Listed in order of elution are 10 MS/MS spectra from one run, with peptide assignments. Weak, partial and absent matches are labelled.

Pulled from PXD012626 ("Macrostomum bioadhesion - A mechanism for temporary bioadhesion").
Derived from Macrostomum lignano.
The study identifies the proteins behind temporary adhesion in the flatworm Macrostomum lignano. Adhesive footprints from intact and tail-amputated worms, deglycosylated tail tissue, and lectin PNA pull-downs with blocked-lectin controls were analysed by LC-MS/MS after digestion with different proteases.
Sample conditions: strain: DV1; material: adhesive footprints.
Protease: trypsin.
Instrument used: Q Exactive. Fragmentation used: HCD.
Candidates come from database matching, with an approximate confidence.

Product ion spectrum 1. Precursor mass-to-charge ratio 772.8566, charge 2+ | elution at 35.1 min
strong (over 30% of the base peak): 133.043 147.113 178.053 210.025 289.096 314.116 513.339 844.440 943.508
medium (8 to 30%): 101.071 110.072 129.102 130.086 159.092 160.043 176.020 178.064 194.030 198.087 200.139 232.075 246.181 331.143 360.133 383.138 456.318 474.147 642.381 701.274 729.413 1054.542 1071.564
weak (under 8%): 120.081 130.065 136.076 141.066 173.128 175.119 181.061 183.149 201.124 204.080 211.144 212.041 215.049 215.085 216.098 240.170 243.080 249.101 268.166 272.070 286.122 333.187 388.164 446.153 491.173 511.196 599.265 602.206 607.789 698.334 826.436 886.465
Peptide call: C[+39.9949]VAC[+57.0215]QVDSEGPIVK (75%)
Ions assigned: imm. Q 101.071; y1-H2O 129.102; y1-NH3 130.086; imm. C(cam) 133.043; y1 147.113; a2 215.085; b2 243.080; y2 246.181; internal GPI 268.166; a3 286.122; b3 314.116; internal VAC[+57.0215] 331.143; internal AC[+57.0215]Q 360.133; internal C[+57.0215]QV 388.164; a4 446.153; y4 456.318; b4 474.147; y5 513.339; b5 602.206; y11-NH3++ 607.789; y6 642.381; b6 701.274; y7 729.413; y8-H2O 826.436; y8 844.440; y9 943.508; y10-NH3 1054.542; y10 1071.564

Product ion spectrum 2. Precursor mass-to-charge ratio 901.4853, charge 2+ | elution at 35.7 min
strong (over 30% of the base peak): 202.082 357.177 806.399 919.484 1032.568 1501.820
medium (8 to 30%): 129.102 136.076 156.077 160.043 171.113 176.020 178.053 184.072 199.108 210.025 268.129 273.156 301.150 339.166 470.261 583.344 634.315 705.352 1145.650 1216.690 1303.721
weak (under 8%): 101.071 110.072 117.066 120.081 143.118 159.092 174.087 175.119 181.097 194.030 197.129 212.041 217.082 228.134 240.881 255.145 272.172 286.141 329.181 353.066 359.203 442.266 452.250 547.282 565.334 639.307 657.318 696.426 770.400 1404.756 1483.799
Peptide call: [+57.0215]-SGVPTSAIIITASTSSPR (70%)
Ions assigned: a1 117.066; internal PT-CO 171.113; a2 174.087; y1 175.119; internal PT-H2O 181.097; b2-H2O 184.072; internal VP 197.129; internal PT 199.108; b2 202.082; y2-NH3 255.145; internal PTS-H2O 268.129; y2 272.172; a3 273.156; internal PTS 286.141; b3 301.150; internal PTSA 357.177; y3 359.203; internal PTSAI 470.261; y5 547.282; internal PTSAII 583.344; y6 634.315; b7-H2O 639.307; b7 657.318; y7 705.352; b8 770.400; y8 806.399; y9 919.484; y10 1032.568; y11 1145.650; y12 1216.690; y13 1303.721; y14 1404.756; y15-H2O 1483.799; y15 1501.820

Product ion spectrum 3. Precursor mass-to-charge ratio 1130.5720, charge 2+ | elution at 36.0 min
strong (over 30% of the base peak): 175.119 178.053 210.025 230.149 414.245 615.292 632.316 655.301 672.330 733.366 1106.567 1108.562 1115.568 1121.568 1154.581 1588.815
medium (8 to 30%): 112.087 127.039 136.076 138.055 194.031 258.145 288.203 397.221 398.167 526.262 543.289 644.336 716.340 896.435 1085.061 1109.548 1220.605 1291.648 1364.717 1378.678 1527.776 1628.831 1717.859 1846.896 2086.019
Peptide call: [+57.0215]-SIREEPLSANPLYTPSC[+57.0215]LR (75%)
Ions assigned: imm. R-NH3 112.087; imm. Y 136.076; y1 175.119; a2 230.149; b2 258.145; y2 288.203; b3-NH3 397.221; b3 414.245; b4-NH3 526.262; b4 543.289; y5-NH3 615.292; y5 632.316; a5 644.336; b5-NH3 655.301; b5 672.330; y6-NH3 716.340; y6 733.366; y7 896.435; y9 1106.567; precursor-H2O++ 1121.568; b10 1154.581; y10 1220.605; y11 1291.648; b12 1364.717; y12 1378.678; b13 1527.776; y14 1588.815; b14 1628.831; y15 1717.859; y16 1846.896; b18 2086.019

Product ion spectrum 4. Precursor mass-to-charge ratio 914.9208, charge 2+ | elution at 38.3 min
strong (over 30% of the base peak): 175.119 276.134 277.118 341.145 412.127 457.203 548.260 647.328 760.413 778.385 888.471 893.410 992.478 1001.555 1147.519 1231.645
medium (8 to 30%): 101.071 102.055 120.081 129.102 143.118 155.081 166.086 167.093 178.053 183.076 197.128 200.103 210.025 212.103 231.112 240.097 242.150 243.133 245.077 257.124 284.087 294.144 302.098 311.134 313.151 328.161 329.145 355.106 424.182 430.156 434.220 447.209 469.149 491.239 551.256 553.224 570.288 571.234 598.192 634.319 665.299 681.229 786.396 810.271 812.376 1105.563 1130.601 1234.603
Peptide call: C[+57.0215]N[-17.0265]PGGETEIQIVGGC[+57.0215]VR (90%)
Mods: carbamidomethylation on C1, ammonia loss on N2 and carbamidomethylation on C15
Molecular formula: C74H121N23O27S2
Monoisotopic mass: 1827.8244 Da
Ions assigned: imm. Q 101.071; imm. E 102.055; y1 175.119; internal PGG 212.103; internal PGGE 341.145; b3 355.106; b4 412.127; y3 434.220; b5 469.149; y4 491.239; y5 548.260; internal PGGETE 571.234; b6 598.192; y6 647.328; b7-H2O 681.229; y7 760.413; y15++ 786.396; b8-H2O 810.271; y8 888.471; y9 1001.555; y10 1130.601; y11 1231.645

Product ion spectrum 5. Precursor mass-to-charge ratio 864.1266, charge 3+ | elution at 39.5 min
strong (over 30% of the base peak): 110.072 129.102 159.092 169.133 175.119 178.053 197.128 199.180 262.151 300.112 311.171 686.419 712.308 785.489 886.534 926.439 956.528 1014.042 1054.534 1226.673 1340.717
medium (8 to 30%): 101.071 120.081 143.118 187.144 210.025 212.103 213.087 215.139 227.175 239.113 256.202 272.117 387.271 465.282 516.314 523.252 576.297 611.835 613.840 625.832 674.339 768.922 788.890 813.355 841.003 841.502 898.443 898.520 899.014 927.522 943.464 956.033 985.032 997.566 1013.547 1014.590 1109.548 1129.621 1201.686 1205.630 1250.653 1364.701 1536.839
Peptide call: C[+39.9949]RPSLDTLKPVNPDQTVGIEIVR (70%)
Ions assigned: imm. Q 101.071; internal PV-CO 169.133; y1 175.119; internal TL-CO 187.144; internal PV 197.128; internal NP 212.103; internal PD 213.087; internal TL 215.139; a2 272.117; b2 300.112; internal PVN 311.171; y3 387.271; y4 516.314; internal PVNPD 523.252; b10++ 576.297; y11++ 613.840; b11++ 625.832; b12-NH3++ 674.339; y6 686.419; b6 712.308; y14++ 768.922; y7 785.489; b14++ 788.890; b7 813.355; y8 886.534; a8 898.443; b8 926.439; y9 1014.590; b9 1054.534; y10 1129.621; y11 1226.673; b11 1250.653; y12 1340.717; b12 1364.701; y14 1536.839

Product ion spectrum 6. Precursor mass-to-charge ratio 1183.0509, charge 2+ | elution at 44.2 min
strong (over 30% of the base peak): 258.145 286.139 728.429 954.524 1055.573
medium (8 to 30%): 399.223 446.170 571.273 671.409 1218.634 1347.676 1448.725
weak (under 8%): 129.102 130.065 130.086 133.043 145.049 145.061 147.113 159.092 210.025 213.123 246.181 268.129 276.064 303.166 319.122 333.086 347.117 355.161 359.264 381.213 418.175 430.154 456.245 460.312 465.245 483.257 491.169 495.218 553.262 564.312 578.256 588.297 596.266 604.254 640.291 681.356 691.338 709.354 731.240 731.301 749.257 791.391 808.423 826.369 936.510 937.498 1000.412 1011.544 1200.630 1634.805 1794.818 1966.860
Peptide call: [+57.0215]-DILGDC[+57.0215]WTEYTPEGPNTLVK (55%) or D[+57.0215]ILGDC[+57.0215]WTEYTPEGPNTLVK (15%)
These differ only in where the modification sits.
Ions assigned under the best match: y1-H2O 129.102; y1-NH3 130.086; imm. C(cam) 133.043; a1 145.061; y1 147.113; imm. W 159.092; y2 246.181; a2 258.145; b2-H2O 268.129; internal DC[+57.0215] 276.064; b2 286.139; internal C[+57.0215]W-CO 319.122; internal GDC[+57.0215] 333.086; internal C[+57.0215]W 347.117; y3 359.264; b3-H2O 381.213; b3 399.223; internal LGDC[+57.0215] 446.170; b4 456.245; y4 460.312; internal PEGPN 495.218; b5-H2O 553.262; b5 571.273; internal PEGPNT 596.266; y6 671.409; y7 728.429; b6 731.301; y9-H2O 936.510; y9-NH3 937.498; y9 954.524; b8-H2O 1000.412; y10 1055.573; y11-H2O 1200.630; y11 1218.634; y12 1347.676; y13 1448.725; y14 1634.805

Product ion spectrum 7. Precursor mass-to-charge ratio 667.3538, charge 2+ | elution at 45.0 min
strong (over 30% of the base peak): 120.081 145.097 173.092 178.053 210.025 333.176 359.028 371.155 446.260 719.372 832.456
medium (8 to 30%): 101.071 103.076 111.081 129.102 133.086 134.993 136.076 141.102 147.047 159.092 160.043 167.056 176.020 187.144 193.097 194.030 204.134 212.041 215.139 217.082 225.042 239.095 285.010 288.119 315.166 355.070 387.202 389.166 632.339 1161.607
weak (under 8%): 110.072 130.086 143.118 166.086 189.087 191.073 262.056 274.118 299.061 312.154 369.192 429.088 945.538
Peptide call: TADTIISWLE[+57.0215]K (70%) or TADTIISWLEK[+57.0215] (5%)
These differ only in where the modification sits.
Ions assigned under the best match: y1-H2O 129.102; y1-NH3 130.086; a2 145.097; imm. W 159.092; b2 173.092; b3 288.119; y2-H2O 315.166; y2 333.176; internal ISW-H2O 369.192; b4-H2O 371.155; internal ISW 387.202; b4 389.166; y3 446.260; y4 632.339; y5 719.372; y6 832.456; y7 945.538; y9 1161.607

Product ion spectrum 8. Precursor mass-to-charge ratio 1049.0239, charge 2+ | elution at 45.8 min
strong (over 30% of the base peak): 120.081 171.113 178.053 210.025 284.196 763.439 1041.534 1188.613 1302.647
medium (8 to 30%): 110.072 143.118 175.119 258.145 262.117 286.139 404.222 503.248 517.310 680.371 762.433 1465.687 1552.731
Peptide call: AVIFNSYNFPTYYLTQR (99%)
Mods: none
Molecular formula: C100H141N23O27
Monoisotopic mass: 2096.0367 Da
Ions assigned: imm. F 120.081; a2 143.118; b2 171.113; y1 175.119; internal FN 262.117; b3 284.196; y3 404.222; y4 517.310; y5 680.371; y8 1041.534; y9 1188.613; y10 1302.647; y12 1552.731

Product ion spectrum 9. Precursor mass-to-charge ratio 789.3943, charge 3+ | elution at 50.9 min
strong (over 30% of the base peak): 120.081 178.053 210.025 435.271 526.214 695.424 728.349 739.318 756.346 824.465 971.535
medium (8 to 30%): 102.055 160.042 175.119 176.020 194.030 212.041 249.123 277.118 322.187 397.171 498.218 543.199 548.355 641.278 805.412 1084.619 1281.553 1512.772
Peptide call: QC[+57.0215]DRPVPPSDEIFEFIIFR selected as M+1 (99%)
Mods: carbamidomethylation on C2
Molecular formula: C108H161N27O31S
Monoisotopic mass: 2364.1573 Da
Ions assigned: imm. E 102.055; imm. F 120.081; y1 175.119; internal FE-CO 249.123; internal FE 277.118; y2 322.187; internal PPSD 397.171; y3 435.271; internal PPSDE 526.214; b4-NH3 543.199; y4 548.355; b11++ 641.278; y5 695.424; a6 728.349; b6-NH3 739.318; b6 756.346; y13++ 805.412; y6 824.465; y7 971.535; y8 1084.619; b11 1281.553; y12 1512.772

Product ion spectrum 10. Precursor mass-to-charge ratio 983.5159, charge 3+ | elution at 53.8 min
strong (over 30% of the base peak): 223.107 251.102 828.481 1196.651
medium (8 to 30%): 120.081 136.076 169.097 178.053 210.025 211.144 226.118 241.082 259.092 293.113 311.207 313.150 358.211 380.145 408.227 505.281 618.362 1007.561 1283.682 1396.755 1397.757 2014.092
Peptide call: SYEESGPAIPIFFILSPGVDPLKDVEK selected as M+1 (90%)
Mods: none
Molecular formula: C138H211N29O42
Monoisotopic mass: 2946.5266 Da
Ions assigned: imm. F 120.081; imm. Y 136.076; internal PA 169.097; internal IP 211.144; a2 223.107; internal GPA 226.118; internal EE-H2O 241.082; b2 251.102; internal EE 259.092; internal YE 293.113; internal SGPA 313.150; internal PIF 358.211; b3 380.145; internal IFF 408.227; internal PIFF 505.281; internal PIFFI 618.362; y7 828.481; y18++ 1007.561; y11 1196.651; y12 1283.682; y13 1396.755; y13 iso1 1397.757